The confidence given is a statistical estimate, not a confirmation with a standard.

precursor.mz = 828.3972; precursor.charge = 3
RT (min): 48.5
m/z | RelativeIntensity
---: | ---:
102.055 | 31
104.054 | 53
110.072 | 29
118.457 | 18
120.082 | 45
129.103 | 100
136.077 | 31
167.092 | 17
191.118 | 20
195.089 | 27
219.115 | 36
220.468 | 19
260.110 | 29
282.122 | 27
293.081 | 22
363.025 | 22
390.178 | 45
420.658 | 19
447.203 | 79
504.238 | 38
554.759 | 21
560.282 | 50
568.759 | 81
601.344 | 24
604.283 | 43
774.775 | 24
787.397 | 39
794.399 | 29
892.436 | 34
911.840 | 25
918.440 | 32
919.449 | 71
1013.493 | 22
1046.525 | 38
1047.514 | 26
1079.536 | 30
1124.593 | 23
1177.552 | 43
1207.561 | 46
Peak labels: 102.055 immonium E; 104.054 immonium M; 110.072 immonium H; 120.082 immonium F; 167.092 GH-CO internal; 191.118 a2+; 195.089 GH internal; 219.115 b2+; 282.122 GHS internal; 390.178 y3+; 447.203 y4+; 504.238 b9++; 560.282 y5+; 568.759 b10++; 604.283 b11++; 787.397 y7+; 892.436 b8+; 918.440 y8+; 1046.525 y9+; 1047.514 b19++; 1177.552 y10+; 1207.561 b11+
Leading candidate: FAMKPMSVDEAVMQMNLLGHSF (99%)
Mods: none; Chemical formula: C109H171N27O31S4; Share of listed intensity explained: 62%; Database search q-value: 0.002; Protein: Ribosome hibernation promoting factor (hpf, A0A1M6BYM2); Protein positions: 123-144; Cleavage: one end was not made by the enzyme

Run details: The sample material stems from Desulfofundulus sp. TPOSR. Sample details: strain: TPOSR (DSM 110707); genome: GCF_011393055.1; material: cells; treatment: lactate (20 mM) as electron donor; time: mid-exponential phase. Protease: trypsin. Instrument and fragmentation method: Orbitrap Exploris 480, HCD.